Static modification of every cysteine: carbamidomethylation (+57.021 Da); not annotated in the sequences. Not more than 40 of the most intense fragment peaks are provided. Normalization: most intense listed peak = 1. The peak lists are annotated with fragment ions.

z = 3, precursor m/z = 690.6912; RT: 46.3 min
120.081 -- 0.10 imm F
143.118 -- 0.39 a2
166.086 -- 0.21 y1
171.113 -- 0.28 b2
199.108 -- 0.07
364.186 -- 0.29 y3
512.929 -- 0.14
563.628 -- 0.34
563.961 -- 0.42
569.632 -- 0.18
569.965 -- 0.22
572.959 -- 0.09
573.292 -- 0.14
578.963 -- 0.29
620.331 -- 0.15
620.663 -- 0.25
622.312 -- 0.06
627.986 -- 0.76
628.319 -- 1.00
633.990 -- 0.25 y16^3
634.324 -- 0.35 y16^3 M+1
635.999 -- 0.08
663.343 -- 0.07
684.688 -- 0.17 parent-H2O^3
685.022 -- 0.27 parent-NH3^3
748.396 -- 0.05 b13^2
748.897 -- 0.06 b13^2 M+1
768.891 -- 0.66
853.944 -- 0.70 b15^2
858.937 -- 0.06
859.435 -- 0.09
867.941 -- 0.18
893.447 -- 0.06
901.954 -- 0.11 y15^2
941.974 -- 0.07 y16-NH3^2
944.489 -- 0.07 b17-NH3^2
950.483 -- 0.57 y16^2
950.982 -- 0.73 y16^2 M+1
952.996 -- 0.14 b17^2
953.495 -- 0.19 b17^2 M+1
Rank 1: GLPPYLHPRPGFYPNPTF (90%)
Formula: C102H140N24O23; Error: -0.3 ppm; Matched intensity: 48%; Neutral mass: 2069.052 Da

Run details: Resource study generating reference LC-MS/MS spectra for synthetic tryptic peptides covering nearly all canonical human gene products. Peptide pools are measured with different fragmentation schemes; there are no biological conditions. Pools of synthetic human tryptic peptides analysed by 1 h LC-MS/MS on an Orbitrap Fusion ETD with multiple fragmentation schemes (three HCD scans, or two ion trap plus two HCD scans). Conditions of this sample: run type: standard. Frag. method: HCD. The sample consists of synthetic peptides.